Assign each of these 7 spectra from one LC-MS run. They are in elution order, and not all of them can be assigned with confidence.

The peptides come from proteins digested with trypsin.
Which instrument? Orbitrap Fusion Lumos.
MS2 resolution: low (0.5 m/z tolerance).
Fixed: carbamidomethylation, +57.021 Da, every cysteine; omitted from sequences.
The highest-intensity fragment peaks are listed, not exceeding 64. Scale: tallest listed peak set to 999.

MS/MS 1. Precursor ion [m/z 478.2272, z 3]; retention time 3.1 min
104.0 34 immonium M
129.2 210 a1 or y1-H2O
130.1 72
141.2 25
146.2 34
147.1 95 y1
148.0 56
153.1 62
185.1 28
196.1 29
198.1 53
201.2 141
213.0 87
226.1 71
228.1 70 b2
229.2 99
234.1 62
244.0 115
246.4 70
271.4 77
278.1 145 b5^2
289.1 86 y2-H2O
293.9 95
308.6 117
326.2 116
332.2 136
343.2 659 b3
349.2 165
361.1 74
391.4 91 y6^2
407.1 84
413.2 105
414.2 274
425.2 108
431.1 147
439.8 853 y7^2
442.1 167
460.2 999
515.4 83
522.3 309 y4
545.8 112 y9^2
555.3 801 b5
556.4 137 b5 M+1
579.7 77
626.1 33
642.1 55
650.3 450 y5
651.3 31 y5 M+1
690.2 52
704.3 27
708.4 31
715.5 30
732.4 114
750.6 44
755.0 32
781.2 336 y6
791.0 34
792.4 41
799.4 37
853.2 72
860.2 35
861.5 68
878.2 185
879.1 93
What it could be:
* RADPDPMKNTCK (prob. 0.99)
Precursor mass error: -0.1 ppm; Intensity explained: 48%

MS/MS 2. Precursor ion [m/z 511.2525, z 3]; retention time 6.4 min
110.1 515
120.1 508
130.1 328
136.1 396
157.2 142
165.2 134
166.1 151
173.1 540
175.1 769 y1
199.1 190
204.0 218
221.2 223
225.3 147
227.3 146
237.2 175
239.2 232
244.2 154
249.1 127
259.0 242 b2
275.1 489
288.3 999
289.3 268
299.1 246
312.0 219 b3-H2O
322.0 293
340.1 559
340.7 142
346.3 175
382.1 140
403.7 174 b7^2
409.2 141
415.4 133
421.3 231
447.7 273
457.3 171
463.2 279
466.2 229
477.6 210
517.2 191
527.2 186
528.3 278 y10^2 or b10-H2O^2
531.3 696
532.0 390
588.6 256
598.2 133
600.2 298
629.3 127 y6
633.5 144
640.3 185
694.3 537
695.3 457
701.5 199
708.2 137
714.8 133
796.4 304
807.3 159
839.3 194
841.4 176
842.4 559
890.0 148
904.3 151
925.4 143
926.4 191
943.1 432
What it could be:
* EEAM(+15.99)TDLPAVANVR (prob. 0.90)
Precursor mass error: +0.6 ppm; Intensity explained: 10%

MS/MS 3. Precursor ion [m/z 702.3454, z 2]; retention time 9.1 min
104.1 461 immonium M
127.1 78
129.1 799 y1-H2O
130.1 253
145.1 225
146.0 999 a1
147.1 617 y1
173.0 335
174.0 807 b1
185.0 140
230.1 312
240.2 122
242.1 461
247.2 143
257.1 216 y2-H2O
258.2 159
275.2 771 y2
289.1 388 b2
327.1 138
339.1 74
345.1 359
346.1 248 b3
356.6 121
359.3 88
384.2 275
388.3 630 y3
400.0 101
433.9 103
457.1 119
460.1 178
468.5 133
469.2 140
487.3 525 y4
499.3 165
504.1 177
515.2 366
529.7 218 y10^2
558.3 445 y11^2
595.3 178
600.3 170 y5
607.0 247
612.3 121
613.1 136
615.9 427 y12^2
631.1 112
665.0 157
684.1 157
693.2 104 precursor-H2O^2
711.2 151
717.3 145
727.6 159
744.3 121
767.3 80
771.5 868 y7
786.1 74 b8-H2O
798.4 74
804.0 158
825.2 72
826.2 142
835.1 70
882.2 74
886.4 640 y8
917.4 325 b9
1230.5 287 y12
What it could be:
* (+42.01)-MDGGDDGNLVIKK (prob. 0.99)
Precursor mass error: +0.0 ppm; Intensity explained: 58%

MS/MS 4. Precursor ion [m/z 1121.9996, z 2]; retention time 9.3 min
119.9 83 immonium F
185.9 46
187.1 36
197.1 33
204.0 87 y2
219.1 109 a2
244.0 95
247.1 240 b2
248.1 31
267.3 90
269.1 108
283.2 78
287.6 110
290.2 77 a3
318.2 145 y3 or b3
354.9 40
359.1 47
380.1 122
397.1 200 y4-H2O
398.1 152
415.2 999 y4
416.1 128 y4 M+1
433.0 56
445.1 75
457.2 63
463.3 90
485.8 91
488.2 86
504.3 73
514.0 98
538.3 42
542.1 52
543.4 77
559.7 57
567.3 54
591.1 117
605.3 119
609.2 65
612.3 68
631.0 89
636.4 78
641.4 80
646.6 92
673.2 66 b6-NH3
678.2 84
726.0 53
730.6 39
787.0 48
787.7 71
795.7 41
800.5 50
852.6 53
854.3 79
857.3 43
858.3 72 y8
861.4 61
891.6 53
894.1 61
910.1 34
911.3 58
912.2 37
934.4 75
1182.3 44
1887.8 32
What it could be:
* VFAEDQDMQYASQSEVPNGK (prob. 0.90)
Precursor mass error: -0.1 ppm; Intensity explained: 38%

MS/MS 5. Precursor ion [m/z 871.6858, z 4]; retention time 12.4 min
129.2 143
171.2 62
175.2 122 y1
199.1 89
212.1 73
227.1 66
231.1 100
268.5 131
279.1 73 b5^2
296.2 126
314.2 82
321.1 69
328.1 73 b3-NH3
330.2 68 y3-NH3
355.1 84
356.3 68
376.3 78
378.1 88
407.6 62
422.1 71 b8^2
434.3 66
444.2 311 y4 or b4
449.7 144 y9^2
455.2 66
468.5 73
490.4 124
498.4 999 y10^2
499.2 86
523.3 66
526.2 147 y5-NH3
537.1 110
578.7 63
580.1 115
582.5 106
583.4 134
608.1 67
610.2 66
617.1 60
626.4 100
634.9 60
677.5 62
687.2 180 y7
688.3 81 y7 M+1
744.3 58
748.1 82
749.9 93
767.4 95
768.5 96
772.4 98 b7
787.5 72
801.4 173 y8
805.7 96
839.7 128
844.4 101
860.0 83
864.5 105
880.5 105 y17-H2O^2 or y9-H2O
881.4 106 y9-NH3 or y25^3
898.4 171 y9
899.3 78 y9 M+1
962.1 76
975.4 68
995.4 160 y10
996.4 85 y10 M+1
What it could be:
* MRGVLSQAMVMCASSPEKVEILAPPNGSVPGDR (prob. 0.90)
Precursor mass error: -0.0 ppm; Intensity explained: 45%

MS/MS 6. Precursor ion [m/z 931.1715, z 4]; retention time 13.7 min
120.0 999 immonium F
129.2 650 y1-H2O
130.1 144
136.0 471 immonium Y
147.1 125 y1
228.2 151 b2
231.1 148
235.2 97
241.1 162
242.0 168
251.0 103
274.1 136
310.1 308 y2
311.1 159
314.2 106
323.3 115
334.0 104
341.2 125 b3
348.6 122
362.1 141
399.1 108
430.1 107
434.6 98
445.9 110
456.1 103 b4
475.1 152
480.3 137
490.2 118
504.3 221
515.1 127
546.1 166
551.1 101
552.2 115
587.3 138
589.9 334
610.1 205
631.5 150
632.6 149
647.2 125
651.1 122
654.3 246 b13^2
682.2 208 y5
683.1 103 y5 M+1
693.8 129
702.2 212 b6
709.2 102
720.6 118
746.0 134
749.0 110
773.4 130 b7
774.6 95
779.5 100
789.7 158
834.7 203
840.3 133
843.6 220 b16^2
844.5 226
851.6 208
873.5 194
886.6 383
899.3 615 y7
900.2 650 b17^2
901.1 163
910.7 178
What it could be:
* VKLDFVAPATGAHNYTLYFMSDAYM(+15.99)GCDQEYK (prob. 0.50)
* VKLDFVAPATGAHNYTLYFM(+15.99)SDAYMGCDQEYK (prob. 0.40)
Too few site-determining ions to place the modification firmly.

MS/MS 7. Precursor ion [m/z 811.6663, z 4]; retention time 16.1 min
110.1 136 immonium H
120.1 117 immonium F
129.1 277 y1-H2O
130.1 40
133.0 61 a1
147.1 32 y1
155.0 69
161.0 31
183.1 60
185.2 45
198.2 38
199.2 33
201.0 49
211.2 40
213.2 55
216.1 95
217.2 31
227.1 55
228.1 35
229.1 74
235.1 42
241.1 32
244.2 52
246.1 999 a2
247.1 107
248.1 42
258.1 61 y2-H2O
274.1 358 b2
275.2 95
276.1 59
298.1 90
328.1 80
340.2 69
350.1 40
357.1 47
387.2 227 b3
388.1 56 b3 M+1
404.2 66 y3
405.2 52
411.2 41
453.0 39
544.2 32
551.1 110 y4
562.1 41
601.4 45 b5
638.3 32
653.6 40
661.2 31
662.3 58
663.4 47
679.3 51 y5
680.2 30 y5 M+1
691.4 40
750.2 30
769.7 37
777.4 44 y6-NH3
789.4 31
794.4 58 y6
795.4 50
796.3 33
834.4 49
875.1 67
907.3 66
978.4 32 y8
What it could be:
* CLIVDFSKPEAPLEIHTAMLALDQFQEK (prob. 0.90)
Precursor mass error: +0.2 ppm; Intensity explained: 54%